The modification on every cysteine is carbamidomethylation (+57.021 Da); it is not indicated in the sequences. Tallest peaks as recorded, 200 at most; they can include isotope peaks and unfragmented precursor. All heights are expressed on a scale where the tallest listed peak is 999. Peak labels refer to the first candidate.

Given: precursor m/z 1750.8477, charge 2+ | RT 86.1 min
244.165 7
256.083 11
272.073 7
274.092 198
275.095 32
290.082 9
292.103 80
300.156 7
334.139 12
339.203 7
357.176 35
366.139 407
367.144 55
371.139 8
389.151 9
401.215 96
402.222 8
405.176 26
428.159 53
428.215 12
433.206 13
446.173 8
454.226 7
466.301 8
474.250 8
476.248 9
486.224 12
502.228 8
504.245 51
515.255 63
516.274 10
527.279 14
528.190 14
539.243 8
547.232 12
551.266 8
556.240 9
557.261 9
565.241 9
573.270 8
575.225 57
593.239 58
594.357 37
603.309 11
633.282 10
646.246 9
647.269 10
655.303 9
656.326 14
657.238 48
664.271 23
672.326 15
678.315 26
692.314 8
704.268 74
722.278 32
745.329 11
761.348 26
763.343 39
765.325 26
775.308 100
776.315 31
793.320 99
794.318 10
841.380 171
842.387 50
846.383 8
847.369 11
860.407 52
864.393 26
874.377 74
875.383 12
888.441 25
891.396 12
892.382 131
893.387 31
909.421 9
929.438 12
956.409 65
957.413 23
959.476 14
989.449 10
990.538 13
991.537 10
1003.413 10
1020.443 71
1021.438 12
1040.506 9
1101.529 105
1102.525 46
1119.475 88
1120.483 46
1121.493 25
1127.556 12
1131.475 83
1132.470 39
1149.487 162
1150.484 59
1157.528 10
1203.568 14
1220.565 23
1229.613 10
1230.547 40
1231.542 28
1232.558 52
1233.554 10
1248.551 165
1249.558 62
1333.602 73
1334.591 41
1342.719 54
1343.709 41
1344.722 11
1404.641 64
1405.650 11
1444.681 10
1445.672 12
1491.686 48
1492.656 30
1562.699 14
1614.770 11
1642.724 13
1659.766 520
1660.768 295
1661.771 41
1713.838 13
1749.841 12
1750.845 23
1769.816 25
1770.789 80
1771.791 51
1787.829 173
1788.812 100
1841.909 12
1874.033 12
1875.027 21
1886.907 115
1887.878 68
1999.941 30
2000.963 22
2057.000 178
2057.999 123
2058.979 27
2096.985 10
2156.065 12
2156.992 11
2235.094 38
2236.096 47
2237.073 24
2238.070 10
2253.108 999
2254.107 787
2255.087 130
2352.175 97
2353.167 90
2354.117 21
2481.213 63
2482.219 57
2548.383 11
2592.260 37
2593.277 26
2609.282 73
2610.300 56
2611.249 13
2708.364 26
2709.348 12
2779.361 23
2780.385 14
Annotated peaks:
  401.215 y3 +PER
  515.255 y4 +N
  678.315 y5 +Y
  841.380 y6 +Y
  956.409 y7 +D
  1119.475 y8 +Y
  1232.558 y9 +L
  1333.602 y10 +T
  1404.641 y11 +A
  1491.686 y12 +S
  1562.699 y13 +A
  1659.766 y14 +P
  1787.829 y15 +Q
  1886.907 y16 +V
  1999.941 y17 +L
  2057.000 y18 +G
  2156.065 y19 +V
  2253.108 y20 +P
  2352.175 y21 +V
  2481.213 y22 +E
  2609.282 y23 +Q
  2708.364 y24 +V
  2779.361 y25 +A
  290.082 b2 +EC
  389.151 b3 +V
  446.173 b4 +G
  593.239 b5 +F
  722.278 b6 +E
  793.320 b7 +A
  892.382 b8 +V
  1020.443 b9 +Q
  1149.487 b10 +E
  1248.551 b11 +V
  1444.681 b13 +PV
  1614.770 b15 +GL
  1713.838 b16 +V
  1841.909 b17 +Q
  1642.724 y14-NH3
  1769.816 y15-H2O
  1770.789 y15-NH3
  2235.094 y20-H2O
  2592.260 y23-NH3
  272.073 b2-H2O
  371.139 b3-H2O
  428.159 b4-H2O
  575.225 b5-H2O
  704.268 b6-H2O
  775.308 b7-H2O
  874.377 b8-H2O
  1003.413 b9-NH3
  1131.475 b10-H2O
  1230.547 b11-H2O
  565.241 a5
  765.325 a7
  864.393 a8
  1121.493 a10
  1220.565 a11
  1750.845 parent^2+
  300.156 int(EAV)
  334.139 int(GFE)
  357.176 int(VQE)
  405.176 int(GFEA)
  428.215 int(EAVQ)
  433.206 int(VGFE)
  454.226 int(QEVP)
  466.301 int(PVGLV)
  594.357 int(PVGLVQ)
  402.222 y3 M+1
  776.315 b7-H2O M+1
  794.318 b7 M+1
  842.387 y6 M+1
  875.383 b8-H2O M+1
  893.387 b8 M+1
  957.413 y7 M+1
  1021.438 b9 M+1
  1120.483 y8 M+1
  1132.470 b10-H2O M+1
  1150.484 b10 M+1
  1231.542 b11-H2O M+1
  1233.554 y9 M+1
  1249.558 b11 M+1
  1405.650 y11 M+1
  1445.672 b13 M+1
  1660.768 y14 M+1
  1661.771 y14 M+2
  1771.791 y15-NH3 M+1
  2057.999 y18 M+1
  2236.096 y20-H2O M+1
  2254.107 y20 M+1
  2353.167 y21 M+1
  2482.219 y22 M+1
  2593.277 y23-NH3 M+1
  2610.300 y23 M+1
  2709.348 y24 M+1
  2780.385 y25 M+1
Proposed sequence: ECVGFEAVQEVPVGLVQPASATLYDYYNPER
Assignment confidence: 90%
Competing matches: nothing close
Modified residues: only the fixed ones
Formula: C157H234N38O51S
Calculated mass: 3499.6606 Da
Error: +5.8 ppm
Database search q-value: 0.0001
Neutral mass: 3499.681 Da

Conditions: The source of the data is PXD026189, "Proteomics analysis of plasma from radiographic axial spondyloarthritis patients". The sample comes from Homo sapiens. Sample details: material: depleted plasma; treatment: adalimumab; clinical group: axial spondyloarthritis, responder. Digestion protease: trypsin. The instrument in this experiment was Q Exactive HF.